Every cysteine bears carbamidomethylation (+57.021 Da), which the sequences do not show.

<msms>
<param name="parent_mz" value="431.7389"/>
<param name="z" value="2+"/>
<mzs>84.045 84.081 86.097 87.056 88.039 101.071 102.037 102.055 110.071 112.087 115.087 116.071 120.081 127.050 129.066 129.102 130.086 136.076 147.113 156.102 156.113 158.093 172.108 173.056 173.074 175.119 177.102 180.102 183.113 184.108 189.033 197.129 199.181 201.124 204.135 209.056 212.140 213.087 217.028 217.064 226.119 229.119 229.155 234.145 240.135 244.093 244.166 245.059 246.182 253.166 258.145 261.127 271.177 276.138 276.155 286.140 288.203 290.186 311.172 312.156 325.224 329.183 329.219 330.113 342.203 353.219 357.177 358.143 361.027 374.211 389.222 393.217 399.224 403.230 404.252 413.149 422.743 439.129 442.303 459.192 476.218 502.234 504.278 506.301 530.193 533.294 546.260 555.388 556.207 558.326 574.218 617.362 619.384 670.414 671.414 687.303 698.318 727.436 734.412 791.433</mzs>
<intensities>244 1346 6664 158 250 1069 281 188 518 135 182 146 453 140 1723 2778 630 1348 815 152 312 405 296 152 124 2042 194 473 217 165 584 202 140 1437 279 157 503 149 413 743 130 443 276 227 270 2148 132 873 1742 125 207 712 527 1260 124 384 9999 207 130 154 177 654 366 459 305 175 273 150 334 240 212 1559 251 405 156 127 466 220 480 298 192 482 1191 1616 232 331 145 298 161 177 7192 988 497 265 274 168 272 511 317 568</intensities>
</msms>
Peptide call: AGDIIM[Oxidation]KV (almost certain)
Modified residues: oxidation on M6
Molecular formula: C37H67N9O12S
Monoisotopic mass: 861.4630 Da
Precursor error: +0.3 ppm
Measured neutral mass: 861.463 Da
Order not shown by the fragments: K7-V8
Fragment assignments: y2 246.182 | y3 393.217 | y4 506.301 | y5 619.384 | y6 734.412 | y7 791.433 | b2 129.066 | b3 244.093 | b4 357.177 | y2-NH3 229.155 | y3-CH4SO 329.219 | y4-CH4SO 442.303 | y5-CH4SO 555.388 | y6-CH4SO 670.414 | y7-CH4SO 727.436 | a2 101.071 | a4 329.183 | internal GDI 286.140 | internal DII 342.203 | internal IIM[Oxidation] 374.211 | internal IM[Oxidation]K 389.222 | internal GDII 399.224 | imm. K-NH3 84.081 | imm. L/I 86.097 | imm. D 88.039

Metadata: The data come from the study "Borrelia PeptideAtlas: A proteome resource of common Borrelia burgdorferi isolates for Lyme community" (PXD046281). The sample material stems from Borreliella burgdorferi.